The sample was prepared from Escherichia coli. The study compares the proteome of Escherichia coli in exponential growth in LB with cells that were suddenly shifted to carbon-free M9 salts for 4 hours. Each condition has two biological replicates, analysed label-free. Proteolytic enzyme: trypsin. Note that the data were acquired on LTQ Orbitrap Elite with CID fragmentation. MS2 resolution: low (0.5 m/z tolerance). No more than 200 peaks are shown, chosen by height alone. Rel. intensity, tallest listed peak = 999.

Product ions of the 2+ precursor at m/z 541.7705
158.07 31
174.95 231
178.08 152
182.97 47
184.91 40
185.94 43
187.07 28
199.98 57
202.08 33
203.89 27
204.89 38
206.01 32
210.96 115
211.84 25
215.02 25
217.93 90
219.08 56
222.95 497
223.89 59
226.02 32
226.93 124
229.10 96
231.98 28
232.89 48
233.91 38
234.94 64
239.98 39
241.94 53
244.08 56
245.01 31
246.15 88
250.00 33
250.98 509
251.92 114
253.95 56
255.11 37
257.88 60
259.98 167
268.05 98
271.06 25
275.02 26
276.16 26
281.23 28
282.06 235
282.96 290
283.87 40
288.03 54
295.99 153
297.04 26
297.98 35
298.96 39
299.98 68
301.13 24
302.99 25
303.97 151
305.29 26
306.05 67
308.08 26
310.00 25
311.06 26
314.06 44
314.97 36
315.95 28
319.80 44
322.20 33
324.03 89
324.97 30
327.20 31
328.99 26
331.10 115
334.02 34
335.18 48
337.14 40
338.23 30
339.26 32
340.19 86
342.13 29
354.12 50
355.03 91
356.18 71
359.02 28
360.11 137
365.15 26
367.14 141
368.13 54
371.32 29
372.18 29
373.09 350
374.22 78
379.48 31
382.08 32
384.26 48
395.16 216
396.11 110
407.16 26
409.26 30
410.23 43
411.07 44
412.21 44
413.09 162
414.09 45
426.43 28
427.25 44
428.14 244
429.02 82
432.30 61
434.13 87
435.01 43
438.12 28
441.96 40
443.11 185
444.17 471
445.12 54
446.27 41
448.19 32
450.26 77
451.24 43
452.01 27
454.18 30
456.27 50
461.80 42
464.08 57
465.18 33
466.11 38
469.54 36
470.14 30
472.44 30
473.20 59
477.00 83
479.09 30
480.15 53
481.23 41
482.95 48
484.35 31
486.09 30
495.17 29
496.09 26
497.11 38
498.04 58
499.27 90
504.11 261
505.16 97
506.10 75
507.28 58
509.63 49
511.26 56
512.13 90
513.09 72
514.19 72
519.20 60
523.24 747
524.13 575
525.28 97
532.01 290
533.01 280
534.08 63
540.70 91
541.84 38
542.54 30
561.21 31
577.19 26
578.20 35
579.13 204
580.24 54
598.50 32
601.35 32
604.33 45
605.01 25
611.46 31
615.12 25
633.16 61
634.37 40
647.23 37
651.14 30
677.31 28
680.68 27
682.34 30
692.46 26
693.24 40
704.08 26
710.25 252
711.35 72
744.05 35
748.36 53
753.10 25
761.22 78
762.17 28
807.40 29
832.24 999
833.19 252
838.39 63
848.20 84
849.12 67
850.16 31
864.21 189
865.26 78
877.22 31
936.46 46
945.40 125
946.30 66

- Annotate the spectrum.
  832.24 [y7]; 250.98 [b2]; 222.95 [a2]; 373.09 [y3]; 504.11 [y4]; 710.25 [b6]; 833.19 [y7 isotope]; 579.13 [b5]; 303.97 [b3-18]; 945.40 [y8]; 505.16 [y4 isotope]; 355.03 [y3-18]; 374.22 [y3 isotope]; 761.22 [y6]; 711.35 [b6 isotope]; 946.30 [y8 isotope]; 633.16 [y5]; 580.24 [b5 isotope]; 762.17 [y6 isotope]

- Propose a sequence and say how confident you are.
  HIAQEMPEK
Confidence: very high

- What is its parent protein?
  Toxin YjjJ (yjjJ, P39410), residues 422 to 430.

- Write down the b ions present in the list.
  b2, b5 and b6.

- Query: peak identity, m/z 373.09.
  The signal at m/z 373.09 is annotated y3: the last 3 residues (PEK), charge 1+.

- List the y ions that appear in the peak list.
  y3, y4, y5, y6, y7 and y8.